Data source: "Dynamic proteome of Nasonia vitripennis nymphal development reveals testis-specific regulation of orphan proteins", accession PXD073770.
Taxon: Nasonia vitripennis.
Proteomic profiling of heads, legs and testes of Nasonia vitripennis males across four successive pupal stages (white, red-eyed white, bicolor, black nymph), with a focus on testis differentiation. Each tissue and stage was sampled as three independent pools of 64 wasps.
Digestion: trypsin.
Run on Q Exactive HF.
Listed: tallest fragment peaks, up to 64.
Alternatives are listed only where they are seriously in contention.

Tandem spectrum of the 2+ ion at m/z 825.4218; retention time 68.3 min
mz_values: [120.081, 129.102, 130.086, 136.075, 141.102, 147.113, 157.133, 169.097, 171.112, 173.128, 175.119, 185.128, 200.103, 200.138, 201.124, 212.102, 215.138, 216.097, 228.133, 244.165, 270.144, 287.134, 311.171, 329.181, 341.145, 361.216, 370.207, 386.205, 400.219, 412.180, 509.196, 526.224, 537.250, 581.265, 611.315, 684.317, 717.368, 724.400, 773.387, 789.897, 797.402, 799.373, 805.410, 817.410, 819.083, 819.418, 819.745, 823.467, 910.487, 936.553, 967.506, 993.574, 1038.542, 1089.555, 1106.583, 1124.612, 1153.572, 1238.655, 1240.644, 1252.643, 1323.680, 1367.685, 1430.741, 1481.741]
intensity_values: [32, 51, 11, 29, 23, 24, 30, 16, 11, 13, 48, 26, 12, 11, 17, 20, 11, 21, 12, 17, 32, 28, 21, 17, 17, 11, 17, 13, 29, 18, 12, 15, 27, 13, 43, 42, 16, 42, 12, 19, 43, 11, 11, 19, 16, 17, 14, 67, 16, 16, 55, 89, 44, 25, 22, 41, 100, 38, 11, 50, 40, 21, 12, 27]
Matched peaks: [(175.119, "y1 +R"), (361.216, "y3 +SV"), (611.315, "y5 +SY"), (724.400, "y6 +I"), (823.467, "y7 +V"), (936.553, "y8 +I"), (993.574, "y9 +G"), (1124.612, "y10 +M"), (1238.655, "y11 +N"), (1367.685, "y12 +E"), (1481.741, "y13 +N"), (789.897, "y14^2+ +P"), (169.097, "b2 +AP"), (412.180, "b4 +NE"), (526.224, "b5 +N"), (509.196, "b5-17"), (141.102, "a2"), (341.145, "int(PNE)"), (136.075, "immonium Y")]
First choice: APNENMGIVISYSVR
Certainty: very strong, 99%
Modified residues: none
Formula: C71H116N20O23S
Theoretical neutral mass: 1648.8243 Da
Error: +2.9 ppm
Cleavages seen: 12 of 14
Protein's organism: Nasonia vitripennis
Measured neutral mass: 1648.829 Da
Order not fixed by the main ion series: S11-Y12, S13-V14